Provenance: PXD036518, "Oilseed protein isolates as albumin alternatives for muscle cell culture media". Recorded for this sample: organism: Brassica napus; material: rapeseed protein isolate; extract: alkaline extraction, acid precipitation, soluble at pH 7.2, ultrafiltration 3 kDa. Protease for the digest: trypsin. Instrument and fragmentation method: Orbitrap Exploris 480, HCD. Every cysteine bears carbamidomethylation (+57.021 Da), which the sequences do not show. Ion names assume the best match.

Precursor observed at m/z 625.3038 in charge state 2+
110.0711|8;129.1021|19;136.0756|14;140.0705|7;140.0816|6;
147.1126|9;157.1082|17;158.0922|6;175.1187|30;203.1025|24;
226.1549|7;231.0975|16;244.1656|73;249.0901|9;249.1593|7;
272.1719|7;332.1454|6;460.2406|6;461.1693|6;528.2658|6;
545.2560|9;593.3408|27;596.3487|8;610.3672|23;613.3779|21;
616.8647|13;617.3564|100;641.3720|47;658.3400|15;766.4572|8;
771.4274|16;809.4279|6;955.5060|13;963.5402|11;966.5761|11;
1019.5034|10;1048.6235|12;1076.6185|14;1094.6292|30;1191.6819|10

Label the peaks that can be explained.
147.1126 = y1 +K, 244.1656 = y2 +P, 545.2560 = y5 +EGD, 658.3400 = y6 +L, 771.4274 = y7 +I, 1019.5034 = y9 +TM[Oxidation], 231.0975 = b2 +TE, 332.1454 = b3 +T, 129.1021 = y1-H2O, 226.1549 = y2-H2O, 955.5060 = y9-CH4SO, 461.1693 = b4-H2O, 528.2658 = b5-CH4SO, 203.1025 = a2

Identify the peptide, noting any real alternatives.
* TETM[Oxidation]ILEGDPK (almost certain)

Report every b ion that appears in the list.
b2 and b3.

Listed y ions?
y1, y2, y5, y6, y7 and y9.

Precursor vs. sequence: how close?
The computed m/z is 625.3027; the error is therefore +1.8 ppm.

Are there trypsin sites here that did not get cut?
None were missed.